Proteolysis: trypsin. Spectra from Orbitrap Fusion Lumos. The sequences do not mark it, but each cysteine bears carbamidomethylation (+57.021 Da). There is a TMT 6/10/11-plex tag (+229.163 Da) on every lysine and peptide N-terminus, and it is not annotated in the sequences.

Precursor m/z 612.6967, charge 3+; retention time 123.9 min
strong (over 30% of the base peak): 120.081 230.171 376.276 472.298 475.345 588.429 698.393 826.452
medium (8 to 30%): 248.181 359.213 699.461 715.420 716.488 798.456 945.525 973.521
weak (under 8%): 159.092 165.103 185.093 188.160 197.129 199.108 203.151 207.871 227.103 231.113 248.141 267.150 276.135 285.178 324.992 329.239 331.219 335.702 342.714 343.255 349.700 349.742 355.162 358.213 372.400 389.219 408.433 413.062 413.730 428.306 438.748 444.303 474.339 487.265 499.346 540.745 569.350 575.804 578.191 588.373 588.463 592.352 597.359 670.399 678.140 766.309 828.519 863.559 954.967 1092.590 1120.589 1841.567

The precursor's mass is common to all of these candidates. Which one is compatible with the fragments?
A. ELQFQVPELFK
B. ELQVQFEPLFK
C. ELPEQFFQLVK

C fits best.

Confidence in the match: very strong
Peak annotations:
ion	m/z
F immonium	120.081
b2	472.298
b5	826.452
y1	376.276
y2	475.345
b4	698.393
y3	588.429
tag ion	230.171
b1	359.213
b6	973.521
a5	798.456
y4-NH3	699.461
y4	716.488
a6	945.525
int PEQ	355.162
int QF	276.135
int PE	227.103
a4	670.399
a1	331.219
b3	569.350
a2	444.303
y5	863.559
b7	1120.589
a7	1092.590
int QF-CO	248.141
int FQL	389.219
int PE-CO	199.108